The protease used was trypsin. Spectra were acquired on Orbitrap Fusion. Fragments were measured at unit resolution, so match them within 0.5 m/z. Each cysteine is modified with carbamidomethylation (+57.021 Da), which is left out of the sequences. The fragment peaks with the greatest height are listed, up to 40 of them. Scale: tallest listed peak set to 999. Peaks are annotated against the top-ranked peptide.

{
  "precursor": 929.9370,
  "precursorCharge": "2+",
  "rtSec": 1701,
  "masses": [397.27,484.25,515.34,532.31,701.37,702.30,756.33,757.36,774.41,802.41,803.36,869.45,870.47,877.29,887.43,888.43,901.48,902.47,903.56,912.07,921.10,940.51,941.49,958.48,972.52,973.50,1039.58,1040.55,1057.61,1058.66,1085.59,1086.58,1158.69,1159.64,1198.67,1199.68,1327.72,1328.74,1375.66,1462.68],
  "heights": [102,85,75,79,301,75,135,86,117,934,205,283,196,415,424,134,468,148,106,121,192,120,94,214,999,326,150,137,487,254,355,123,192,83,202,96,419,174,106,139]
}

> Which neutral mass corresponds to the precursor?
It is 1857.859 Da, since (m/z − 1.00728) × 2 gives that value.

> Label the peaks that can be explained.
397.27	y3 +SYK
484.25	y4 +S
701.37	y6 +CG
802.41	y7 +T
901.48	y8 +V
972.52	y9 +A
1085.59	y10 +I
1198.67	y11 +L
1327.72	y12 +E
532.31	b5
774.41	b7 +EL
887.43	b8 +I
958.48	b9 +A
1057.61	b10 +V
1158.69	b11 +T
1375.66	b13 +CG
1462.68	b14 +S
515.34	b5-NH3
756.33	b7-H2O
869.45	b8-H2O
940.51	b9-H2O
1039.58	b10-H2O
921.10	parent-H2O++
702.30	y6 isotope
803.36	y7 isotope
888.43	b8 isotope
902.47	y8 isotope
973.50	y9 isotope
1058.66	b10 isotope
1086.58	y10 isotope
1159.64	b11 isotope
1199.68	y11 isotope
1328.74	y12 isotope

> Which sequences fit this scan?
GTCNVELIAVTCGSSYK
Chance of being right: 99%

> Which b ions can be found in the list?
b5, b7, b8, b9, b10, b11, b13 and b14.

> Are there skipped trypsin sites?
None were missed.

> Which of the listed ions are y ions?
y3, y4, y6, y7, y8, y9, y10, y11 and y12.

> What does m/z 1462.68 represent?
Peak at m/z 1462.68, assigned b14: the first 14 residues (GTCNVELIAVTCGS), charge 1+.